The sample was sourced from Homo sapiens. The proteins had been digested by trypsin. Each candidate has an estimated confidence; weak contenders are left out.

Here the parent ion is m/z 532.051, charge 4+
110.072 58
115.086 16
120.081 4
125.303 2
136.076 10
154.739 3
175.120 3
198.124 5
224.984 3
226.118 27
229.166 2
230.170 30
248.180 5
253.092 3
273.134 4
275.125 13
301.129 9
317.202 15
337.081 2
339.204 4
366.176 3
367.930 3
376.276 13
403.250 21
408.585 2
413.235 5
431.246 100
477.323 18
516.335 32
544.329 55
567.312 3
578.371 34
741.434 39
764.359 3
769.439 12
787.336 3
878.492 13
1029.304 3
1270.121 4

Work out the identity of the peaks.
y1 (376.276); y2 (477.323); y3 (578.371); y4 (741.434); y5 (878.492); b1 (317.202); b2 (431.246); b3 (544.329); b5 (769.439); b2-H2O (413.235); a2 (403.250); a3 (516.335); int PQ-CO (198.124); int PQ (226.118); int DH (253.092); int HY-CO (273.134); int HH (275.125); int HY (301.129); int IPQ (339.204); int IDH (366.176); int PQLID (567.312); imm(H) (110.072); imm(Y) (136.076); cleaved tag (230.170)

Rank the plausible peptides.
1) (+229.16)-SNIPQLIDHHYTTK(+229.16) [confident]

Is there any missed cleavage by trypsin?
Zero.

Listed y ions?
y1, y2, y3, y4 and y5.

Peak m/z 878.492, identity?
m/z 878.492 is y5: the last 5 residues (HYTTK), charge 1+.